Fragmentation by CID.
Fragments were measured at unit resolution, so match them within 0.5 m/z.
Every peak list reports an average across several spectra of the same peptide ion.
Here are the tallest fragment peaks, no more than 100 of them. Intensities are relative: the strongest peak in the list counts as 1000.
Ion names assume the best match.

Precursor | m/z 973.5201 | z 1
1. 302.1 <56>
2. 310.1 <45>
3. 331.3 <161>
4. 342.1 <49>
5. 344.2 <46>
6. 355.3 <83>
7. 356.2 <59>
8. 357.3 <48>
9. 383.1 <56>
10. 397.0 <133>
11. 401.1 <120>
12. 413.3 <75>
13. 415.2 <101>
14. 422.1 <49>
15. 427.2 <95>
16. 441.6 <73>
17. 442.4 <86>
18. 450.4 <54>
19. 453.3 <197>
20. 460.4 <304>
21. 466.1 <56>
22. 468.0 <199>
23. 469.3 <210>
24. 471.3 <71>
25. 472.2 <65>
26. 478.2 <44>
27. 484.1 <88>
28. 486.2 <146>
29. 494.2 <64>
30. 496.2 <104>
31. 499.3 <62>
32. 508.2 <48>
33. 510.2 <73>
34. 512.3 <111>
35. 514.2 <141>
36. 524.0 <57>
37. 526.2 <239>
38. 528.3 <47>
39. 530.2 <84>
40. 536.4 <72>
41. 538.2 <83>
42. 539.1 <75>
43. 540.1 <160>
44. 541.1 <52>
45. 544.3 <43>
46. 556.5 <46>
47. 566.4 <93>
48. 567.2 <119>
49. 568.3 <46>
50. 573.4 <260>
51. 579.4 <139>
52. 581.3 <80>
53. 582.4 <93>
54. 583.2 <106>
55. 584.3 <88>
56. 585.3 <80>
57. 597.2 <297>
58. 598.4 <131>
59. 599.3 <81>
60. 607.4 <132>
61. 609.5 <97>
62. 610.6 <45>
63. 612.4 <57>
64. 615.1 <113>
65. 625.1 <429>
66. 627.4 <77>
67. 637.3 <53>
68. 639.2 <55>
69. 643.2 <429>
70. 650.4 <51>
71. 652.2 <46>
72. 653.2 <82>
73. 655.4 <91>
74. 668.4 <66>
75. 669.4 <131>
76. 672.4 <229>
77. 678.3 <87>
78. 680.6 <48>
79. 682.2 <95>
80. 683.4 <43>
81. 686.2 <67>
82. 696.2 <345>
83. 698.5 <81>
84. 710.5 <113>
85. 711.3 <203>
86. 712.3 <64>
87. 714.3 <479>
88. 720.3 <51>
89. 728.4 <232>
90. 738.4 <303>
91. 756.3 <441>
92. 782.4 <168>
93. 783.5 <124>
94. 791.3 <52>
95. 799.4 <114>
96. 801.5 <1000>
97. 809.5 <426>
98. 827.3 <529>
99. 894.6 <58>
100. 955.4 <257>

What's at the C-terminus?
Residue: lysine (K).

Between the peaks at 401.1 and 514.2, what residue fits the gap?
Spacing 113.1 -> leucine or isoleucine (L/I), residue mass 113.1.

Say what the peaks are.
y3+ at 331.3 | y4+ at 460.4 | y5+ at 573.4 | y6+ at 672.4 | y7+ at 801.5 | b4+ at 401.1 | b5+ at 514.2 | b6+ at 643.2 | b7+ at 756.3 | b8+ at 827.3 | b5-H2O+ at 496.2 | b6-H2O+ at 625.1 | b7-H2O+ at 738.4 | b8-H2O+ at 809.5 | a5+ at 486.2 | a7+ at 728.4 | a8+ at 799.4 | parent-H2O+ at 955.4

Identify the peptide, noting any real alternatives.
GDEVIELAK (confident)

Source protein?
Pyruvate dehydrogenase [ubiquinone] (poxB, P07003), residues 559 to 567.

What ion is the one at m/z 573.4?
At m/z 573.4 the ion is y5+, which denotes the last 5 residues (IELAK), charge 1+.

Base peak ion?
At m/z 801.5 the ion is y7+, which denotes the last 7 residues (EVIELAK), charge 1+.

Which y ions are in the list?
y3, y4, y5, y6 and y7.